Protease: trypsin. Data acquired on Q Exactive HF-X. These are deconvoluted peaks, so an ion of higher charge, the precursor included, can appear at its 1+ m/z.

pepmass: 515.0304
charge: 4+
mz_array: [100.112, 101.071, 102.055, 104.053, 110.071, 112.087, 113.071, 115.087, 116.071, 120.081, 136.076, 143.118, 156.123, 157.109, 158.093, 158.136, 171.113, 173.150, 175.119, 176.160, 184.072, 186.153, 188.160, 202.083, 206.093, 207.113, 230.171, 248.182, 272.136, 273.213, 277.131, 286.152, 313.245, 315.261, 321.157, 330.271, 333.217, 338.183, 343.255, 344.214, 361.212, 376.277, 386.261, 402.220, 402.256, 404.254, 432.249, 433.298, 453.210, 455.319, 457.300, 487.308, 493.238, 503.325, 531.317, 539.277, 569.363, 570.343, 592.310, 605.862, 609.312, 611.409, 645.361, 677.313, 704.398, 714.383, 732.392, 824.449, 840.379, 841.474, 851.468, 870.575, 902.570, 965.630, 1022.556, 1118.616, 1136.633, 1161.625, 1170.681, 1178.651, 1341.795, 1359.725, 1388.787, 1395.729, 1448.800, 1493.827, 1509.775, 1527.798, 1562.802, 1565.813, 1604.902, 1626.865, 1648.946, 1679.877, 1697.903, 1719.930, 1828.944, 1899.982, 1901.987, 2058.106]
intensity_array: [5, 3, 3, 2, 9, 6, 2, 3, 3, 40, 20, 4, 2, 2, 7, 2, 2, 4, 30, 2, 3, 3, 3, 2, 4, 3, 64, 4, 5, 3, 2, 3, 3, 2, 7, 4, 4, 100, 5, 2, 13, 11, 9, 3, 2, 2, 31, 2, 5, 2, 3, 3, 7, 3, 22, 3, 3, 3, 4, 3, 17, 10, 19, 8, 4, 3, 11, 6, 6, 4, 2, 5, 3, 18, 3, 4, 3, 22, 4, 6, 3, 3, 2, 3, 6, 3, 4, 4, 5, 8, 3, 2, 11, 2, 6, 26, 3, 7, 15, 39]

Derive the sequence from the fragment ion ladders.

The precursor ion (m/z 515.0304, charge 4+) has a neutral mass of 2056.092 Da.

From the C-terminus, the y series, with water plus one proton (19.018) as its origin:
y1 175.119: +156.101 = R
y2 338.183: +163.064 = Y
y3 453.210: +115.027 = D
y4 609.312: +156.102 = R
y? 1178.651: +569.339 = unidentified residues
MH+ minus the last y ion: 878.45 = unidentified residues

The b series is read from the N-terminus and starts from a proton (1.007):
b1 361.212: +360.205 = M with the terminal +229.16
b2 432.249: +71.037 = A
b3 531.317: +99.068 = V
b4 645.361: +114.044 = N
b5 732.392: +87.031 = S
b? 1448.800: +716.408 = unidentified residues
b? 1604.902: +156.102 = R
b? 1719.930: +115.028 = D
What is left from the last b ion to MH+ less water: 319.16 = a gap (could be R + Y, in either order)

Across the two ladders, b 732.392 to the complement of y 1178.651: 147.06 = F

What the steps support is (+229.16)-MAVNSF[gap 569.339]RDYR; they leave the rest open.

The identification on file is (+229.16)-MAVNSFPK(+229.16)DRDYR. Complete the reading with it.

PK(+229.16)D accounts for the 569.339 gap (calc. 569.338).
Calculated mass 2056.093 Da; observed 2056.092 Da.

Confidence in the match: very high, 99%
Interpreted peaks: imm. M 104.05; imm. R-NH3 112.09; imm. F 120.08; imm. Y 136.08; AV-CO internal 143.12; y1-H2O 157.11; y1-NH3 158.09; AV internal 171.11; y1 175.12; NS-H2O internal 184.07; NS internal 202.08; whole tag 230.17; DR internal 272.14; y2-NH3 321.16; a1 333.22; y2 338.18; b1 361.21; a2 404.25; b2 432.25; y3 453.21; PK(+229.16) internal 455.32; a3 503.33; b3 531.32; PK(+229.16)D internal 570.34; y4 609.31; b4 645.36; a5 704.40; b5-H2O 714.38; b5 732.39; PK(+229.16)DRD internal 841.47; b11-H2O++ 851.47; y7-NH3 1161.63; y7 1178.65; y9-NH3 1395.73; b9 1448.80; y10-NH3 1509.78; b10 1604.90; y12-NH3 1679.88; b11 1719.93